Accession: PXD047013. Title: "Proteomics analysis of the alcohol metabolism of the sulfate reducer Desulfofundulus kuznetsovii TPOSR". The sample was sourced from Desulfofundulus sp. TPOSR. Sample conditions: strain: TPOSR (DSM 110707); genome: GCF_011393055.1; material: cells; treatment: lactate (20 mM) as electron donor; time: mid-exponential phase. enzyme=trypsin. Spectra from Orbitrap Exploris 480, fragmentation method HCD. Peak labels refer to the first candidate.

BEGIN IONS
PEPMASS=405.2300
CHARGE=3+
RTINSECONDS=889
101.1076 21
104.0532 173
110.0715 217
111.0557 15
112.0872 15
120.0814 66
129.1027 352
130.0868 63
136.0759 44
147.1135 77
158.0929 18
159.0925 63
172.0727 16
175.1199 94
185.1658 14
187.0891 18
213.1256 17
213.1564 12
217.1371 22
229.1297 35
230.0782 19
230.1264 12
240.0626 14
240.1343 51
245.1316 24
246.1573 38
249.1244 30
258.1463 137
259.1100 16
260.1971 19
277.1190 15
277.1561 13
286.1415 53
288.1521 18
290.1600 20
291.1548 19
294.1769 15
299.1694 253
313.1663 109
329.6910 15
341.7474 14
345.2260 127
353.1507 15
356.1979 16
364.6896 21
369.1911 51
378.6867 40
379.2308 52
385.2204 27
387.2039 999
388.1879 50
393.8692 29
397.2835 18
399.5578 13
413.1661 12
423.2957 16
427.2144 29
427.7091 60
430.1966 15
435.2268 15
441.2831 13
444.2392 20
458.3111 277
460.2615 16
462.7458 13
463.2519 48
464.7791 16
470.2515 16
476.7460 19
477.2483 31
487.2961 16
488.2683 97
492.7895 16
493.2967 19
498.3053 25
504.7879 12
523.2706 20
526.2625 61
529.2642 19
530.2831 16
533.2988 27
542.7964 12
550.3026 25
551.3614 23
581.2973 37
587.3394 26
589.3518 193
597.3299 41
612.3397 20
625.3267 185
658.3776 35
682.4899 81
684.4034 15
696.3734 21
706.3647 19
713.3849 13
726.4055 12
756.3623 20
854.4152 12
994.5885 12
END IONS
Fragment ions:
y1 175.1199
y2 246.1573
y3 345.2260
y4 458.3111
y5 589.3518
y6 726.4055
b2 288.1521
b4 488.2683
b5 625.3267
b5++ 313.1663
b6 756.3623
b6++ 378.6867
b7++ 435.2268
y1-NH3 158.0929
y2-NH3 229.1297
y4-NH3 441.2831
y9-NH3++ 533.2988
b4-H2O 470.2515
a5 597.3299
precursor-NH3+++ 399.5578
imm(M) 104.0532
imm(H) 110.0715
imm(R-NH3) 112.0872
Peptide: MRVTHMLVAR
P(correct): 99%
Close rivals: none
Mods: none; Theoretical neutral mass: 1212.6584 Da; Error: +8.1 ppm; Explained intensity: 33%; Bonds covered: 7 of 9; Precursor neutral mass: 1212.668 Da; Order not fixed by the main ion series: M1-R2, V3-T4